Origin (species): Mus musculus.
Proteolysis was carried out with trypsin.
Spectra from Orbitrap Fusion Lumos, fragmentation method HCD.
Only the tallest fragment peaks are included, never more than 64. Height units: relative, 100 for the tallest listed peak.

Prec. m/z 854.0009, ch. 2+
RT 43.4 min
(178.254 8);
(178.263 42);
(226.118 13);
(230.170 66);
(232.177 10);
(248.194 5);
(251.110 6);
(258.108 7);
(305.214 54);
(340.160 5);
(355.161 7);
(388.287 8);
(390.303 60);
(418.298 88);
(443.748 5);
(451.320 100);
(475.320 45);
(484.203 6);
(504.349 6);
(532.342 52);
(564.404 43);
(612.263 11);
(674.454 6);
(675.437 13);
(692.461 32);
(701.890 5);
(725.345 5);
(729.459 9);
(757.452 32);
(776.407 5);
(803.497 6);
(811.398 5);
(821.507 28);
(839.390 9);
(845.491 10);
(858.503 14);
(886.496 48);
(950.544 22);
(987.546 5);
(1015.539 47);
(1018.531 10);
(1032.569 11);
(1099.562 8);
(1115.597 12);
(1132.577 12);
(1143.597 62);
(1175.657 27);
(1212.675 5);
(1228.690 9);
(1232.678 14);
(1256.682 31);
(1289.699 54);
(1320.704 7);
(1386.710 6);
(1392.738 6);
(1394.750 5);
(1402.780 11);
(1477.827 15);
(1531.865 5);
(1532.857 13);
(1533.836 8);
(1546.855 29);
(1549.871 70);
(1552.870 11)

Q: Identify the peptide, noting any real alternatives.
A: [TMTpro]-LGGPQEEQIK[TMTpro], 99%

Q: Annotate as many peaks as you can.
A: 226.118: internal-PQ, 258.108: internal-QE, 305.214: intact tag, 340.160: internal-GGPQ, 355.161: internal-PQE, 390.303: a1, 418.298: b1, 451.320: y1, 475.320: b2, 484.203: internal-PQEE, 504.349: a3, 532.342: b3, 564.404: y2, 612.263: internal-PQEEQ, 674.454: y3-H2O, 675.437: y3-NH3, 692.461: y3, 725.345: internal-PQEEQI, 729.459: a5, 757.452: b5, 803.497: y4-H2O, 821.507: y4, 845.491: parent-NH3++, 858.503: a6, 886.496: b6, 950.544: y5, 987.546: a7, 1015.539: b7, 1115.597: a8, 1143.597: b8, 1175.657: y7, 1228.690: a9, 1232.678: y8, 1256.682: b9, 1289.699: y9

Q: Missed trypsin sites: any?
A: Zero.